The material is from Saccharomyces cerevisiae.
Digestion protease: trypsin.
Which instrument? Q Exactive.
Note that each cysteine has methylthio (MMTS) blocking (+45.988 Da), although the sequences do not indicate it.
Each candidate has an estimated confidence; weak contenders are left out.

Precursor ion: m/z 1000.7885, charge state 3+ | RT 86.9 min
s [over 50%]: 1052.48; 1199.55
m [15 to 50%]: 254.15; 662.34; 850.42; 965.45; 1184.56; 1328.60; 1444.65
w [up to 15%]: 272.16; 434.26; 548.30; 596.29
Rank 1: LASASSSLTHNDLM(ox)NNEFSDSTNNSSLK
How sure: 0.90
Elemental formula: C121H194N36O51S
Calculated monoisotopic mass: 2999.3414 Da
Intensity explained: 97%
Bond coverage: 11 of 27
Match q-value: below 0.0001
Protein's organism: Saccharomyces cerevisiae
Neutral mass: 2999.344 Da
Residues whose order the peaks leave open: L1-S3, A4-D12, L13-M14, S21-T22, S25-K28
What each peak is:
mz,ion
254.15,b3-H2O
272.16,b3
434.26,y4
548.30,y5
662.34,y6
850.42,y8
965.45,y9
1052.48,y10
1184.56,b12
1199.55,y11
1328.60,y12
1444.65,b14